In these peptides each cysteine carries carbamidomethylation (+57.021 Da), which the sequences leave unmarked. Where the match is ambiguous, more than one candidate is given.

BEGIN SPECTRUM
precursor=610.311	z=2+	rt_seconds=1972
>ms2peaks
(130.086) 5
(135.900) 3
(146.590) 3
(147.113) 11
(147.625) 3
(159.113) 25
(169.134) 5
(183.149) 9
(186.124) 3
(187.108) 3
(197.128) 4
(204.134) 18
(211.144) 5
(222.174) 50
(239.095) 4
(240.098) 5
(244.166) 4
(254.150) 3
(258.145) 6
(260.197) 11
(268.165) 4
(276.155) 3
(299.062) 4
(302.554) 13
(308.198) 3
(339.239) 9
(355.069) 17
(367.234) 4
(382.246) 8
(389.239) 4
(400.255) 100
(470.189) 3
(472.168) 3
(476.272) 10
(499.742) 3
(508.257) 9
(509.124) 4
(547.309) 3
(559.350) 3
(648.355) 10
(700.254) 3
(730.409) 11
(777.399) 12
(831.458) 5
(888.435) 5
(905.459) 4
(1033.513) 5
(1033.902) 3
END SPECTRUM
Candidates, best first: {"SVQQETASEIK": "99%"}
Mods: none
Share of listed intensity explained: 26%
Cleavages seen: 9 of 10
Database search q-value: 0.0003
Ion assignments:
147.11	y1 +K
260.20	y2 +I
389.24	y3 +E
476.27	y4 +S
547.31	y5 +A
648.36	y6 +T
777.40	y7 +E
905.46	y8 +Q
1033.51	y9 +Q
187.11	b2 +SV
130.09	y1-17
888.44	y8-17
508.26	y9-18^2+
159.11	a2

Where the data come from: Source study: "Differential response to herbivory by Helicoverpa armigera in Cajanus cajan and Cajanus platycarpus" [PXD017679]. Sample source (organism): Cajanus cajan. Recorded for this sample: material: leaf. The peptides result from digestion with trypsin. Acquisition instrument: Q Exactive HF.